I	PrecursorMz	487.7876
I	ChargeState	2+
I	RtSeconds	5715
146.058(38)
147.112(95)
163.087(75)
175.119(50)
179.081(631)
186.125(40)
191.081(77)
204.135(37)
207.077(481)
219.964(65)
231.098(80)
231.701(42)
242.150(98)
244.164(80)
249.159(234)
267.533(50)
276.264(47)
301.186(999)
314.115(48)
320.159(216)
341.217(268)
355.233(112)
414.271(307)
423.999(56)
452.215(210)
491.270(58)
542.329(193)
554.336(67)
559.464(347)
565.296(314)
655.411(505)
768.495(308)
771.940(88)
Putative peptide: (+43.01)-YLLQLPGK
ID confidence: almost certain
Other contenders: nothing close
Formula: C46H75N11O12 | Protein match: Geranylgeranyl pyrophosphate synthase (GGPS1, O95749)
Assigned peaks: y1 (147.112); y2 (204.135); y3 (301.186); y4 (414.271); y5 (542.329); y6 (655.411); y7 (768.495); b1 (207.077); b2 (320.159); y2-H2O (186.125); a1 (179.081); int LQ (242.150); int LLQ (355.233)

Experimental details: The sample analysed here came from Homo sapiens. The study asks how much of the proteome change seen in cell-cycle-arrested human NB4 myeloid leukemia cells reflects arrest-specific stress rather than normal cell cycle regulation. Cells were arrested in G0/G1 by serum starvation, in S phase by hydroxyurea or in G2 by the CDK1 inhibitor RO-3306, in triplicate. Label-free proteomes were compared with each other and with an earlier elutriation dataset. Conditions of this sample: strain: NB4; material: cells; medium: RPMI-1640; method: label-free nanoLC-MS/MS, Q Exactive, Top10 HCD. Digestion protease: trypsin. MS2 fragmentation method: HCD.